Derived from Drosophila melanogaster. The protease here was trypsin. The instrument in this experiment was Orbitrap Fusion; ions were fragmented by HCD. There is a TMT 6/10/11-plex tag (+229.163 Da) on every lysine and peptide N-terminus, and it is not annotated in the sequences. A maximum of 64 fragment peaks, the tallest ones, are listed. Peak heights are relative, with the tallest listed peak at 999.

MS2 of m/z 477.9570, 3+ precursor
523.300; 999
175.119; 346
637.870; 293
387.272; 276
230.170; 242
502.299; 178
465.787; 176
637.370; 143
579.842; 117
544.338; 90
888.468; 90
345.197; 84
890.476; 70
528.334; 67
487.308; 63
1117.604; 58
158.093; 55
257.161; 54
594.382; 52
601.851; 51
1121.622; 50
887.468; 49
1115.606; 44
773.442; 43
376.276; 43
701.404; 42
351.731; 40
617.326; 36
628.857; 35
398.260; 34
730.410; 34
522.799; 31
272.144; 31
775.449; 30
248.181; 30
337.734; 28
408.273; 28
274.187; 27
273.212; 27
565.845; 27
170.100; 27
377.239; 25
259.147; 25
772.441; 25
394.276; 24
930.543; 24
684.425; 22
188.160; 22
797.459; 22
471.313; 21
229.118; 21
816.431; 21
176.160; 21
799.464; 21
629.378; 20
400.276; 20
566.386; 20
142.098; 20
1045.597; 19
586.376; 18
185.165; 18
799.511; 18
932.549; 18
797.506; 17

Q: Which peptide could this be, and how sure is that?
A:
1) DKLDDIVR - 99%

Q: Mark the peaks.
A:
| m/z | ion |
|---|---|
| 175.119 | y1 |
| 274.187 | y2 |
| 387.272 | y3 |
| 502.299 | y4 |
| 617.326 | y5 |
| 730.410 | y6 |
| 544.338 | y7++ |
| 345.197 | b1 |
| 351.731 | b2++ |
| 408.273 | b3++ |
| 465.787 | b4++ |
| 1045.597 | b5 |
| 523.300 | b5++ |
| 579.842 | b6++ |
| 629.378 | b7++ |
| 158.093 | y1-NH3 |
| 257.161 | y2-NH3 |
| 229.118 | internal LD |
| 586.376 | internal KLD |
| 701.404 | internal KLDD |
| 230.170 | tag ion |

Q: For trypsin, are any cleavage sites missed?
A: 1 altogether: after K2.

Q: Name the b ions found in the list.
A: b1, b2, b3, b4, b5, b6 and b7.